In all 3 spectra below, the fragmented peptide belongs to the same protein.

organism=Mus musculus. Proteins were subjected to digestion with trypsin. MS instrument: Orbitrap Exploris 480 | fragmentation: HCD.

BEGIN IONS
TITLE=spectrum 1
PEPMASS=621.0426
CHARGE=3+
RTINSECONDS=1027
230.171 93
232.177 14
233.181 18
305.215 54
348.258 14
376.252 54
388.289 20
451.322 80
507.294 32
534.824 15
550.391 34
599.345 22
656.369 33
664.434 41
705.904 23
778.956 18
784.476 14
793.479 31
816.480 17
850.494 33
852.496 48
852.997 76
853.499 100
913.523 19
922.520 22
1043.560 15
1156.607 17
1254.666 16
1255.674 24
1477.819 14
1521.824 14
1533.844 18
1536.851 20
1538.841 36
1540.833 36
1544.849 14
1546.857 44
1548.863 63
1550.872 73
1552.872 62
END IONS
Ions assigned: y1 = 451.32 | y2 = 550.39 | y3 = 664.43 | y4 = 793.48 | y5 = 922.52 | b1 = 376.25 | b2 = 507.29 | b4++ = 534.82 | b5++ = 599.35 | b6++ = 656.37 | b7++ = 705.90 | a1 = 348.26 | tag ion = 305.22
Candidate: [TMTpro]-AMK[TMTpro]EENVK[TMTpro] - 0.99

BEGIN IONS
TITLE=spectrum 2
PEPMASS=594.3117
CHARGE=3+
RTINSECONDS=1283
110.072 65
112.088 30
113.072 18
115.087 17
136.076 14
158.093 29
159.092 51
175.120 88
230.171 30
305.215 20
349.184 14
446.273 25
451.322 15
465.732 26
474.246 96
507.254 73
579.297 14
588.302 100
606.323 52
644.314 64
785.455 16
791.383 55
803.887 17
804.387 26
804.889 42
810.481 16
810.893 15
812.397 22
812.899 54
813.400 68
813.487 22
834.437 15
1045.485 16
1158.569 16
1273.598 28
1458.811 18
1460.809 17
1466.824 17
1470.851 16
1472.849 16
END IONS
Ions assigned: y1 = 175.12 | y3 = 349.18 | y5 = 507.25 | y6 = 644.31 | y7 = 791.38 | y8++ = 474.25 | y10++ = 588.30 | b2 = 606.32 | b4 = 834.44 | y1-NH3 = 158.09 | y8-NH3++ = 465.73 | y9-NH3 = 1045.49 | y10-NH3 = 1158.57 | y10-H2O++ = 579.30 | y11-NH3 = 1273.60 | Imm-H = 110.07 | Imm-R-NH3 = 112.09 | Imm-W = 159.09 | tag ion = 305.22
Candidate: [TMTpro]-WDLDRFHGTSSR - 0.99

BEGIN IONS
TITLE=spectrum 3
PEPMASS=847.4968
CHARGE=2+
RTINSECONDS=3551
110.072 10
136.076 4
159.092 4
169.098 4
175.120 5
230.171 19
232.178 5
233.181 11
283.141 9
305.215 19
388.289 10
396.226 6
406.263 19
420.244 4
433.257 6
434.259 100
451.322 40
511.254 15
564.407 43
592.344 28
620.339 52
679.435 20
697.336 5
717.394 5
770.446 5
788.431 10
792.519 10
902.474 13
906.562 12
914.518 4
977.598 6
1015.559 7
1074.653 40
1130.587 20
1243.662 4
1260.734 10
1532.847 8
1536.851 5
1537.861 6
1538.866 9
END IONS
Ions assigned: y1 = 451.32 | y2 = 564.41 | y3 = 679.44 | y4 = 792.52 | y5 = 906.56 | y6 = 977.60 | y7 = 1074.65 | y8 = 1260.73 | b1 = 434.26 | b2 = 620.34 | b3 = 717.39 | b4 = 788.43 | b5 = 902.47 | b6 = 1015.56 | b7 = 1130.59 | b8 = 1243.66 | a1 = 406.26 | a2 = 592.34 | internal-PA = 169.10 | internal-PAN = 283.14 | internal-PANL = 396.23 | internal-PANLD = 511.25 | Imm-W = 159.09 | tag ion = 305.22
Candidate: [TMTpro]-EWPANLDLK[TMTpro] - 0.99

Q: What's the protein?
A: Carbamoyl-phosphate synthase [ammonia], mitochondrial (Cps1, Q8C196).

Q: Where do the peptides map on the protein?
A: AMKEENVK (451-458), WDLDRFHGTSSR (776-787), EWPANLDLK (832-840).

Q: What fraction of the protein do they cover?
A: In residues: 29 of 1500, or 2%.